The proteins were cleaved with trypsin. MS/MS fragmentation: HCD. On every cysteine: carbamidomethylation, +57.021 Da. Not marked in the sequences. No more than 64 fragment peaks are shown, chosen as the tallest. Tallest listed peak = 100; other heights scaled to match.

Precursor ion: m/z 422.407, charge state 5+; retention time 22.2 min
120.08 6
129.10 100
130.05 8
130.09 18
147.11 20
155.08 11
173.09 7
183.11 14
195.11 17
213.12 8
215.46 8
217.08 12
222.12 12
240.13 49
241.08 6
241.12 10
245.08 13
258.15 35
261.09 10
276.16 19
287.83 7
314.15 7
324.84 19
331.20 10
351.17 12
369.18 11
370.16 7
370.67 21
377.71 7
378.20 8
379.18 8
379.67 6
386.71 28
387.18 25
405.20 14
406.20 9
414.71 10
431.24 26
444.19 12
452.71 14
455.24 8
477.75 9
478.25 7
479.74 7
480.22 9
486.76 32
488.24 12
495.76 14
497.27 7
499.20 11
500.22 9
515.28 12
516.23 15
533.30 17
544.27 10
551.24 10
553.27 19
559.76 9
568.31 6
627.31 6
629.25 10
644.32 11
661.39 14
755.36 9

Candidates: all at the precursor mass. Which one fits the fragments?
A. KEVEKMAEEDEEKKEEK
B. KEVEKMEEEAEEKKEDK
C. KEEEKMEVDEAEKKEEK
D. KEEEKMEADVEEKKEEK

Best fit: C
Counting the matched b and y ions gives 7 for A, 3 for B, 15 for C and 11 for D.

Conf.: very strong
Labelled peaks: y1-H2O 129.10; y1-NH3 130.09; y1 147.11; internal DE-CO 217.08; b2-H2O 240.13; b2-NH3 241.12; internal DE 245.08; b2 258.15; internal ME 261.09; y2 276.16; y7(3+) 287.83; b5-NH3(2+) 314.15; y5(2+) 331.20; b3-H2O 369.18; b3-NH3 370.16; b6-H2O(2+) 379.18; b6-NH3(2+) 379.67; y6-H2O(2+) 386.71; b3 387.18; y3 405.20; y7(2+) 431.24; b7-NH3(2+) 444.19; b7(2+) 452.71; y8-H2O(2+) 486.76; y8(2+) 495.76; b4-NH3 499.20; y4-H2O 515.28; b4 516.23; y9-H2O(2+) 544.27; b9-NH3(2+) 551.24; y9(2+) 553.27; b9(2+) 559.76; b5 644.32; y5 661.39